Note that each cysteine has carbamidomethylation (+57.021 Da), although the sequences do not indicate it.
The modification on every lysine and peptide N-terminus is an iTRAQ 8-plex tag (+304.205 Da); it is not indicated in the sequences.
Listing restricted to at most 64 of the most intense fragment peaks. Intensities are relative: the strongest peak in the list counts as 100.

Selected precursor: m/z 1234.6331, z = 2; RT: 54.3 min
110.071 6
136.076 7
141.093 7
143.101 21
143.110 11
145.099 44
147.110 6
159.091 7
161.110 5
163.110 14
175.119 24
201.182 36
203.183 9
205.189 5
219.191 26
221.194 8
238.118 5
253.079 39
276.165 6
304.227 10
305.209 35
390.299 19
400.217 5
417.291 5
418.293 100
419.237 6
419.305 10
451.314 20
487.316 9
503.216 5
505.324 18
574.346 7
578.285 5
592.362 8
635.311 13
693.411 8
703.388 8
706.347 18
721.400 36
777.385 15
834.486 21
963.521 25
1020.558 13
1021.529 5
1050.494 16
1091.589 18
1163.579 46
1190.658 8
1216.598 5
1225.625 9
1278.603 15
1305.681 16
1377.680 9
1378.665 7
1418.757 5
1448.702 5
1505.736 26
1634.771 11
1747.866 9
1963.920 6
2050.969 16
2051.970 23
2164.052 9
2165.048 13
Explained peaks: 159.09 is imm W, 175.12 is y1, 276.17 is y2, 390.30 is a1, 418.29 is b1, 487.32 is b2-18, 505.32 is b2, 574.35 is b3-18, 578.29 is y5, 592.36 is b3, 635.31 is y6, 693.41 is a4, 703.39 is b4-18, 706.35 is y7, 721.40 is b4, 777.39 is y8, 834.49 is b5, 963.52 is b6, 1020.56 is b7, 1050.49 is y10, 1091.59 is b8, 1163.58 is y11, 1190.66 is b9, 1225.63 is prec-18^2, 1278.60 is y12, 1305.68 is b10, 1377.68 is y13, 1418.76 is b11, 1448.70 is y14, 1505.74 is y15, 1634.77 is y16, 1747.87 is y17, 1963.92 is y19, 2050.97 is y20, 2051.97 is y20 iso1
Ranking: {"ISSELEGAVDLSWAAGSNTTR": 0.99}
Elemental formula: C98[13C]7H170N29[15N]O38
Monoisotopic mass: 2467.2498 Da
Precursor mass error: +0.8 ppm
Matched intensity: 61%
Bond coverage: 17 of 20
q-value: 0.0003
Order not shown by the fragments: S12-W13, S17-T19

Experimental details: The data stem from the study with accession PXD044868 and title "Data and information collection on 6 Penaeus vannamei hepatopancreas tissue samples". The analysed material came from Penaeus vannamei. Conditions of this sample: material: hepatopancreas; treatment: white spot syndrome virus infection; time: 12 h post infection. Proteins were proteolysed with trypsin. Acquired on Q Exactive HF.